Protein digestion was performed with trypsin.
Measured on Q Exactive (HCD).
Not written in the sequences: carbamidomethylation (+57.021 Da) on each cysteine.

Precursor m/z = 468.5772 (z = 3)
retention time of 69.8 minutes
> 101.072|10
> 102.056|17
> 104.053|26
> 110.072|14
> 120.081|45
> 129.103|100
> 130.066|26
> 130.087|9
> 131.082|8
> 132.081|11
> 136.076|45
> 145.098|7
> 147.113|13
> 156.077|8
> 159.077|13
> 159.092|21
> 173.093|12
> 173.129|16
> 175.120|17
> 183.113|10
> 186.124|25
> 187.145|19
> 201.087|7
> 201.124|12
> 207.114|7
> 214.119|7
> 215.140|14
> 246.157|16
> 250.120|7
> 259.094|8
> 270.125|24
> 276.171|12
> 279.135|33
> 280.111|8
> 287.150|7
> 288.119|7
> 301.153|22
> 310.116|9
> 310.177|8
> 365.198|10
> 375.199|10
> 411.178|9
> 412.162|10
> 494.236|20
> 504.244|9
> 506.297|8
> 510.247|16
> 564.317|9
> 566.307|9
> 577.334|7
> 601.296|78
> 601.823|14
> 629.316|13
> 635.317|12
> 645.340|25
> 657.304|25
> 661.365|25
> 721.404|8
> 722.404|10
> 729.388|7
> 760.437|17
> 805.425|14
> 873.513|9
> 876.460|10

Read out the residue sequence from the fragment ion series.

The 3+ precursor ion, m/z 468.5772, has neutral mass 1402.710 Da.

y ladder from the C-terminus, baseline water + proton = 19.018:
y1 175.120: +156.102 = R
y2 246.157: +71.037 = A
y3 375.199: +129.042 = E
y4 504.244: +129.045 = E
y5 601.296: +97.052 = P
y6 729.388: +128.092 = K
y7 876.460: +147.072 = F
Between the last y ion and the whole peptide (MH+): 527.26 = an unread stretch

Result: [gap 527.26]FKPEEAR, incomplete where a mass is shown.

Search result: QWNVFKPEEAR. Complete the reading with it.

QWNV weighs 527.249, for the gap of 527.26.
Total: 1402.699 Da calculated, 1402.710 Da from the precursor.

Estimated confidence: 99%
Peaks accounted for:
- 101.072: a1
- 102.056: imm E
- 120.081: imm F
- 159.092: imm W
- 175.120: y1
- 246.157: y2
- 287.150: a2
- 301.153: y5^2
- 365.198: y6^2
- 375.199: y3
- 411.178: b3-18
- 412.162: b3-17
- 504.244: y4
- 510.247: b4-18
- 601.296: y5
- 629.316: y10-18^2
- 657.304: b5-18
- 729.388: y6
- 876.460: y7